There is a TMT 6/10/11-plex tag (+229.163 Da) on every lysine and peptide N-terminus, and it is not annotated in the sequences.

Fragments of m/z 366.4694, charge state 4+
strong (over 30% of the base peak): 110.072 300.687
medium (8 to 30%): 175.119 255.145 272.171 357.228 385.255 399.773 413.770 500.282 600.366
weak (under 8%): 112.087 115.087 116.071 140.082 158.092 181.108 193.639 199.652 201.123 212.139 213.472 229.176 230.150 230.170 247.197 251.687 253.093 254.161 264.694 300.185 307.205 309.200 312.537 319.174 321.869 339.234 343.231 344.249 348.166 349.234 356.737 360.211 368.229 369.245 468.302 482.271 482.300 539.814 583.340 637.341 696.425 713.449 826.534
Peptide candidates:
1) RVDIIHDLPR - almost certain
Chemical formula: C62[13C]4H112N19[15N]O17
Calculated monoisotopic mass: 1461.8619 Da
Precursor error: -9.1 ppm
Bond coverage: 8 of 9
Species: Equus caballus
Identified fragments:
110.072 immonium H
112.087 immonium R-17
158.092 y1-17
175.119 y1
193.639 b1^2
230.170 intact tag
253.093 internal-HD
254.161 y2-18
255.145 y2-17
272.171 y2
300.687 b3^2
319.174 y5^2
321.869 b6^3
357.228 b4^2
360.211 b7^3
368.229 y3-17
385.255 y3
413.770 b5^2
482.271 y4-18
482.300 b6^2
500.282 y4
539.814 b7^2
583.340 b3-17
600.366 b3
637.341 y5
696.425 b4-17
713.449 b4
826.534 b5

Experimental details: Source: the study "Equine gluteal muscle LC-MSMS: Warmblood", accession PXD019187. Sample origin: Equus caballus. Proteolysis was carried out with trypsin. MS used: Q Exactive HF.